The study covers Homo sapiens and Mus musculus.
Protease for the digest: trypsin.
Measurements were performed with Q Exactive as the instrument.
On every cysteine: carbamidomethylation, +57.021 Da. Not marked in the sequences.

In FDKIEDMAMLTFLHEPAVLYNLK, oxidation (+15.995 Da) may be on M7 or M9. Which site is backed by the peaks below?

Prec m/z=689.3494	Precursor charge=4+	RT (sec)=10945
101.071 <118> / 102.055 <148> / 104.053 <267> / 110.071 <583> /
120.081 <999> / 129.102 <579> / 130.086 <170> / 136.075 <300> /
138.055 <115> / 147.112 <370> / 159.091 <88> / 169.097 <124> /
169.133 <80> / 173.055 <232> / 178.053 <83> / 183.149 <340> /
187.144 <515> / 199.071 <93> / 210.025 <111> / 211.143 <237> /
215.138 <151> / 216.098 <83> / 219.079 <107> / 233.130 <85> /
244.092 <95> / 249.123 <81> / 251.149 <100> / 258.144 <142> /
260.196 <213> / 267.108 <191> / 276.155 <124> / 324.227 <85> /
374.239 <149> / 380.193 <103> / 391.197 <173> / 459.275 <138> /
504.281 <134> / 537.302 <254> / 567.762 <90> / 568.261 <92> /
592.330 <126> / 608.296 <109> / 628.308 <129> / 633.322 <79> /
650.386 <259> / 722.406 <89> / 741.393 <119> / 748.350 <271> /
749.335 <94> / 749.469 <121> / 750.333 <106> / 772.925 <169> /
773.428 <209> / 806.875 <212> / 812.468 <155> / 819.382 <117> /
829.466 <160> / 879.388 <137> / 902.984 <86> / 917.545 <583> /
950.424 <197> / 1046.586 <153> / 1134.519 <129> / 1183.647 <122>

Answer: M9 (FDKIEDMAM(ox)LTFLHEPAVLYNLK). b7 at 879.388, y15++ at 902.984 and b8 at 950.424 will fit M9 but will not fit M7.

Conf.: very high, 99%
Peak labels:
  147.112 y1
  260.196 y2
  374.239 y3
  537.302 y4
  650.386 y5
  917.545 y8
  459.275 y8++
  1046.586 y9
  1183.647 y10
  592.330 y10++
  722.406 y12++
  772.925 y13++
  829.466 y14++
  902.984 y15++
  391.197 b3
  504.281 b4
  633.322 b5
  748.350 b6
  879.388 b7
  950.424 b8
  129.102 y1-H2O
  130.086 y1-NH3
  169.097 int PA
  187.144 int LT-CO
  215.138 int LT
  219.079 int AM(ox)
  249.123 int TF
  251.149 int LH
  267.108 int HE
  380.193 int LHE
  102.055 imm(E)
  104.053 imm(M)
  110.071 imm(H)
  120.081 imm(F)
  136.075 imm(Y)
  773.428 y13++ isotope